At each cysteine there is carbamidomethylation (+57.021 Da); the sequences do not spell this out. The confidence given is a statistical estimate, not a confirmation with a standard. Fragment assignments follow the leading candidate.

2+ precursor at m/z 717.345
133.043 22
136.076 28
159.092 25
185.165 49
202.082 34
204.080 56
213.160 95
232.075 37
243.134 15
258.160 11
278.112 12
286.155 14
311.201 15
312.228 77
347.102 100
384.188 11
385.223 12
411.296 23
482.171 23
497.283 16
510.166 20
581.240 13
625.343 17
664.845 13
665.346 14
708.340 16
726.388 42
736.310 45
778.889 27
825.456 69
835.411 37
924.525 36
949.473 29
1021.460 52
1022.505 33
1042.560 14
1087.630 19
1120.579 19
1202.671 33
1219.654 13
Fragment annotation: 311.201: y3 +SAK[Label:13C(6)], 497.283: y4 +W, 625.343: y6 +GA, 726.388: y7 +T, 825.456: y8 +V, 924.525: y9 +V, 232.075: b2 +CA, 347.102: b3 +D, 510.166: b4 +Y, 133.043: a1, 204.080: a2, 482.171: a4, 708.340: p-H2O^2, 136.076: imm. Y, 159.092: imm. W
Ranked matches:
1. CADYVVTGAWSAK[Label:13C(6)] | 0.99
Molecular formula: C57[13C]6H94N16O20S
Calculated monoisotopic mass: 1432.6752 Da
Cleavages seen: 8 of 12
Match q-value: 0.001
Protein: Phosphoserine aminotransferase (PSAT1, Q9Y617)
Precursor neutral mass: 1432.675 Da

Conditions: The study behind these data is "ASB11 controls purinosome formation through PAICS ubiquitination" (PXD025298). The sample was obtained from Homo sapiens. Experimental condition: material: kidney cells; treatment: proteasome inhibitor MG132; dose: 1 mM; time: 16 hours; medium: SILAC DMEM with 10% dialyzed fetal bovine serum; extract: K-ε-GG ubiquitin remnant peptide enrichment; method: SILAC (heavy Arg10/Lys6 vs light), Orbitrap Elite; silac mix: ASB11 overexpression (heavy) vs empty vector (light). Proteins were digested with trypsin. Fragmentation by HCD.